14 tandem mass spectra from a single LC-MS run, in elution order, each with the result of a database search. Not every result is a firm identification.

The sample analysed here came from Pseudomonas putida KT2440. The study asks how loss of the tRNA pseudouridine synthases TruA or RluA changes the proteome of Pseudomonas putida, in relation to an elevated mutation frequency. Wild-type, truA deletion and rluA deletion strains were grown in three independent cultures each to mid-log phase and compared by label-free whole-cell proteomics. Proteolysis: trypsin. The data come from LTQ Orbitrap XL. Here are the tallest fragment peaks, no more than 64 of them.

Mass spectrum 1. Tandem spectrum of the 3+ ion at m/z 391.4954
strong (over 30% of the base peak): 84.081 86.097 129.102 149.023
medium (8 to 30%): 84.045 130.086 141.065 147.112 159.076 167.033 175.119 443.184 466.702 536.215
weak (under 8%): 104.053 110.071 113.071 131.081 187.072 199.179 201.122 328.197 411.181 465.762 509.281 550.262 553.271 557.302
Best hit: TGEGMM[Oxidation]DC[Carbamidomethyl]KK
ID confidence: 60%
Competing matches: TGEGM[Oxidation]MDC[Carbamidomethyl]KK - 40%
Too few site-determining ions to place the modification firmly.
Peak annotations under the best match: 84.045 is Imm-E-H2O; 84.081 is Imm-K-NH3; 104.053 is Imm-M; 129.102 is y1-H2O; 130.086 is y1-NH3; 131.081 is a2; 141.065 is b2-H2O; 147.112 is y1; 159.076 is b2; 443.184 is y7 2+; 536.215 is y9 2+; 550.262 is y4

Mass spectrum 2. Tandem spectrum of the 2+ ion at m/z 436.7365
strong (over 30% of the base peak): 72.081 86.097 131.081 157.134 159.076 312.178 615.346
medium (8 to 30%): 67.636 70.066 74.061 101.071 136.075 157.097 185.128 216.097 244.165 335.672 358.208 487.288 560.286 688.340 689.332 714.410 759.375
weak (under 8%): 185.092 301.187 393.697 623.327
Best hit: IAQAMNPK
ID confidence: 99%
Intensity explained: 40%; Cleavages seen: 5 of 7; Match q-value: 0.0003
Peak annotations: 70.066 is Imm-P; 86.097 is Imm-L/I; 101.071 is Imm-Q; 157.134 is a2; 185.128 is b2; 244.165 is y2; 358.208 is y3; 560.286 is y5; 688.340 is y6; 759.375 is y7

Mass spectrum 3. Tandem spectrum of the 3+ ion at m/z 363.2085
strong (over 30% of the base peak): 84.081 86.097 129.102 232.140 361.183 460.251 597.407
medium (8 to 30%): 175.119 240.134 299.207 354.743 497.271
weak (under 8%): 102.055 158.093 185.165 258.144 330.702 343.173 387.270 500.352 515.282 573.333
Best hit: EKGTVLVEGR
ID confidence: 99%
Intensity explained: 71%; Cleavages seen: 6 of 9; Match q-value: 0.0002
Peak annotations: 84.081 is Imm-K-NH3; 86.097 is Imm-L/I; 102.055 is a1; 158.093 is y1-NH3; 175.119 is y1; 232.140 is y2; 240.134 is b2-H2O; 258.144 is b2; 343.173 is y3-H2O; 361.183 is y3; 460.251 is y4; 497.271 is b5-H2O; 515.282 is b5; 573.333 is y5

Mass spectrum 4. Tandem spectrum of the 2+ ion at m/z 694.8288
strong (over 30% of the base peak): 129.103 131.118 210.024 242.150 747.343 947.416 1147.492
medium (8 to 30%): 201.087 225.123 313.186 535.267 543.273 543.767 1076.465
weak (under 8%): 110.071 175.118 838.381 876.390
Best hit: LQAEAEPDSLC[Carbamidomethyl]R
ID confidence: 99%
Intensity explained: 69%; Cleavages seen: 7 of 11; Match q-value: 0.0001
Peak annotations: 175.118 is y1; 201.087 is internal AE; 225.123 is b2-NH3; 242.150 is b2; 313.186 is b3; 535.267 is y4; 747.343 is y6; 876.390 is y7; 947.416 is y8; 1076.465 is y9; 1147.492 is y10

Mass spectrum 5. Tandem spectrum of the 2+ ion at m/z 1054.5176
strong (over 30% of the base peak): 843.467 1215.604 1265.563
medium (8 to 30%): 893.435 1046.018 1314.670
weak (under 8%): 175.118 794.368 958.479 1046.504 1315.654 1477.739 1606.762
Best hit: KSTGQEYVGAEDPGVQSVTR
ID confidence: 90%
Intensity explained: 97%; Cleavages seen: 7 of 19; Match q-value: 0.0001
Peak annotations: 175.118 is y1; 794.368 is b7; 843.467 is y8; 893.435 is b8; 958.479 is y9; 1046.018 is precursor-NH3 2+; 1215.604 is y12; 1265.563 is b12; 1314.670 is y13; 1477.739 is y14; 1606.762 is y15

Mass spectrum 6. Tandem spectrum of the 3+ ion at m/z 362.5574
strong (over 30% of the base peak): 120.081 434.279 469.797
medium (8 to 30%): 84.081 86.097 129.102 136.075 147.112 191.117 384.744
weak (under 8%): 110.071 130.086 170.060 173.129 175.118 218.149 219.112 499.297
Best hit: FAVLRGPVAR
ID confidence: 99%
Intensity explained: 82%; Cleavages seen: 5 of 9; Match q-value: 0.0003
Peak annotations: 86.097 is Imm-L/I; 120.081 is Imm-F; 175.118 is y1; 191.117 is a2; 219.112 is b2; 384.744 is y7 2+; 434.279 is y8 2+; 469.797 is y9 2+; 499.297 is y5

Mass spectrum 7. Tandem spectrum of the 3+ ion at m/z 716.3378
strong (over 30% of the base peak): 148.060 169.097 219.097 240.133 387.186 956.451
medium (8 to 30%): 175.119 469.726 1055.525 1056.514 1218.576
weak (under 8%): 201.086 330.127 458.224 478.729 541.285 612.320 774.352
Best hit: GRNNVAGGTEVYAEEAAAPAAE
ID confidence: 90%
Intensity explained: 95%; Cleavages seen: 10 of 21; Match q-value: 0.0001
Peak annotations: 148.060 is y1; 169.097 is internal AP; 201.086 is y2-H2O; 219.097 is y2; 240.133 is internal AAP; 330.127 is internal AEE; 387.186 is y4; 458.224 is y5; 469.726 is b10-H2O 2+; 478.729 is b10 2+; 541.285 is b5; 612.320 is b6; 774.352 is b15 2+; 956.451 is b10; 1055.525 is b11; 1218.576 is b12

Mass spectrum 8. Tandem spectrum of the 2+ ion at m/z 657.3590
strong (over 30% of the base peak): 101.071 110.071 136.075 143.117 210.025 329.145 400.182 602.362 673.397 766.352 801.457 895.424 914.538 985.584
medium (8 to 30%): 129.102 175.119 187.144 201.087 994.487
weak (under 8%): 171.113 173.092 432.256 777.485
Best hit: AEQALQAGLGISR
ID confidence: 99%
Intensity explained: 64%; Cleavages seen: 8 of 12; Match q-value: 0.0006
Peak annotations: 101.071 is Imm-Q; 143.117 is internal GL-CO; 171.113 is internal GL; 173.092 is a2; 175.119 is y1; 201.087 is b2; 329.145 is b3; 400.182 is b4; 432.256 is y4; 602.362 is y6; 673.397 is y7; 801.457 is y8; 914.538 is y9; 985.584 is y10

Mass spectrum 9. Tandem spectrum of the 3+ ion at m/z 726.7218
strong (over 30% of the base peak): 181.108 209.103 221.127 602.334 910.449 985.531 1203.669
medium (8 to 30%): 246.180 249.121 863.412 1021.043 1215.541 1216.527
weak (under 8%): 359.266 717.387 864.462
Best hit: HALEYPARPLDAELGADLVK
ID confidence: 90%
Intensity explained: 61%; Cleavages seen: 5 of 19; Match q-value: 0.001
Peak annotations: 181.108 is a2; 209.103 is b2; 246.180 is y2; 359.266 is y3; 864.462 is y16 2+; 910.449 is b17 2+; 985.531 is y18 2+; 1021.043 is y19 2+

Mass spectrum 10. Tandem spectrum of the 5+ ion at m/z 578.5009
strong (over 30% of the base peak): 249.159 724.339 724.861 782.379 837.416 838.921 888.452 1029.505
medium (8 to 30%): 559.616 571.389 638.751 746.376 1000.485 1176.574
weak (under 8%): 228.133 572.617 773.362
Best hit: YIGGHGTSIGGIVIDSGKFPWAENKER
ID confidence: 90%
Intensity explained: 81%; Cleavages seen: 9 of 26; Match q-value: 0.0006
Peak annotations: 228.133 is internal IGG; 249.159 is a2; 559.616 is y14 3+; 724.861 is y12 2+; 746.376 is y6; 773.362 is b8; 782.379 is y13 2+; 838.921 is y14 2+; 888.452 is y15 2+; 1000.485 is b11; 1029.505 is y8; 1176.574 is y9

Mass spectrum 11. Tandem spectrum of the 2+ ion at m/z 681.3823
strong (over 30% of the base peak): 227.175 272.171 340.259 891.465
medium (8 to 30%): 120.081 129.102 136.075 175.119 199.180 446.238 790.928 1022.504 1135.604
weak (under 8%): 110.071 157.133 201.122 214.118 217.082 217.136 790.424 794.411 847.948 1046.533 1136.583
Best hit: ILLMPGSAFAVSR
ID confidence: 90%
Intensity explained: 71%; Cleavages seen: 5 of 12; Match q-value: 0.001
Peak annotations: 120.081 is Imm-F; 175.119 is y1; 199.180 is a2; 227.175 is b2; 340.259 is b3; 446.238 is y9 2+; 794.411 is y8; 891.465 is y9; 1022.504 is y10

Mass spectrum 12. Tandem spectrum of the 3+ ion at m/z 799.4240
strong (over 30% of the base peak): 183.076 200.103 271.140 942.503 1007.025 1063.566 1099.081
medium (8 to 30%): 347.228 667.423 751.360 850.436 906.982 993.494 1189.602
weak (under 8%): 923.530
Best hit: AQAIEALQNSPLRWDQLDSLK
ID confidence: 90%
Intensity explained: 90%; Cleavages seen: 7 of 20; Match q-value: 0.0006
Peak annotations: 183.076 is b2-NH3; 200.103 is b2; 271.140 is b3; 347.228 is y3; 850.436 is y14 2+; 906.982 is y15 2+; 942.503 is y16 2+; 1007.025 is y17 2+; 1063.566 is y18 2+; 1099.081 is y19 2+

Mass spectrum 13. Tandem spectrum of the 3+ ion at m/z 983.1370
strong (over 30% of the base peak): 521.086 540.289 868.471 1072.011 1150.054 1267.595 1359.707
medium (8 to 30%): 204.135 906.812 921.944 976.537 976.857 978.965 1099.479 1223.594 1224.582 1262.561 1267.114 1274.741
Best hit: GTAGQSFGVWNAGGLNLHLEGDANDYVGK
ID confidence: 90%
Intensity explained: 46%; Cleavages seen: 7 of 28; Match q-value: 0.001
Peak annotations: 204.135 is y2; 921.944 is y18 2+; 978.965 is y19 2+; 1072.011 is y20 2+; 1150.054 is y22 2+; 1223.594 is y23 2+; 1267.114 is y24 2+

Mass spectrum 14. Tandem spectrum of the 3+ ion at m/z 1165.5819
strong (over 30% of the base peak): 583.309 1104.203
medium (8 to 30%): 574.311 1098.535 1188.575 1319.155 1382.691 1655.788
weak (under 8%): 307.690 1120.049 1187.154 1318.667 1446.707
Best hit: ALPSSFQGAFLHSAEFDNLSIDLGTFDRVSPR
ID confidence: 45%
Competing matches: ALPSSFQGAFLHSAEFDNLSLDLGTFDRVSPR - 45%
The sequence fits with Ile and with Leu.
Peak annotations under the best match: 307.690 is y5 2+; 574.311 is y10 2+; 1104.203 is y30 3+; 1120.049 is y20 2+; 1188.575 is y21 2+; 1318.667 is y23 2+; 1382.691 is y25 2+; 1446.707 is y26 2+; 1655.788 is y30 2+